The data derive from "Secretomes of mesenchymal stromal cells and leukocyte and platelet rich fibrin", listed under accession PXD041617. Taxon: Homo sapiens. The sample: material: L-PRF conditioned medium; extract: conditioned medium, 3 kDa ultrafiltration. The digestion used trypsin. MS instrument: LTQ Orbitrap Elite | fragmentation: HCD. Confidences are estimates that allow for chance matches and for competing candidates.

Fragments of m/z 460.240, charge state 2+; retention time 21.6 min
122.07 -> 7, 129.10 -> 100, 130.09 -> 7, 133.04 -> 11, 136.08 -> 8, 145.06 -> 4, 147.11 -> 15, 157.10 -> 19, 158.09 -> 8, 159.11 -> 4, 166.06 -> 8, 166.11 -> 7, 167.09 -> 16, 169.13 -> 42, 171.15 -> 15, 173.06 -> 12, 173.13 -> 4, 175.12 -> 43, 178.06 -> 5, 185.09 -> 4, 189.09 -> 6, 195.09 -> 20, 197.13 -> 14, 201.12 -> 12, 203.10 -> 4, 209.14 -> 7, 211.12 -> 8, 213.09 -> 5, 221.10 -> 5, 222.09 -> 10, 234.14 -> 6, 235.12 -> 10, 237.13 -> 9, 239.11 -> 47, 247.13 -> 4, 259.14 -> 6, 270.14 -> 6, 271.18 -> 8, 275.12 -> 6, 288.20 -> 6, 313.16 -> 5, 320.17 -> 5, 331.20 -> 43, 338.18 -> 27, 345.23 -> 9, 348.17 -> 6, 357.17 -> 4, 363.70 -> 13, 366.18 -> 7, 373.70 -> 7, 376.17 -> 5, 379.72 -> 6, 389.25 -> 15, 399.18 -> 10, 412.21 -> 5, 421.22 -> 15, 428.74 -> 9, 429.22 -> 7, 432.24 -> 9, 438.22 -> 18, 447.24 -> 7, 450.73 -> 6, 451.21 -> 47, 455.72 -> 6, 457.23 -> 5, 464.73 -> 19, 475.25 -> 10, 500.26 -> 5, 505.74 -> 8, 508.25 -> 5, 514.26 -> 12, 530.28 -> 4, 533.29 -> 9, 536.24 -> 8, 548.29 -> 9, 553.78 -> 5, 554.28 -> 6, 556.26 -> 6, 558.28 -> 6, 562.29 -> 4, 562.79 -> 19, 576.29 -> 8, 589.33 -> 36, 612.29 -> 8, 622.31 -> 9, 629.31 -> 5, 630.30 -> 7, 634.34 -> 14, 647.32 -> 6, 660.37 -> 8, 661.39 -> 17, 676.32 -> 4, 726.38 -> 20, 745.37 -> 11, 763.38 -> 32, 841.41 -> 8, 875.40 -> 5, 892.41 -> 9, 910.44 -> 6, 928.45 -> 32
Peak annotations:
147.11 → y1 +K
234.14 → y2 +S
331.20 → y3 +P
432.24 → y4 +T
533.29 → y5 +T
634.34 → y6 +T
763.38 → y7 +E
157.10 → b2 +GV
130.09 → y1-NH3
745.37 → y7-H2O
129.10 → a2
Best candidate: GVETTTPSK
ID confidence: very high, 99%
Also possible: none found
Calculated monoisotopic mass: 918.4658 Da
Intensity explained: 22%
Bond coverage: 7 of 8
Precursor neutral mass: 918.465 Da
Peptide ends: one end was not made by the enzyme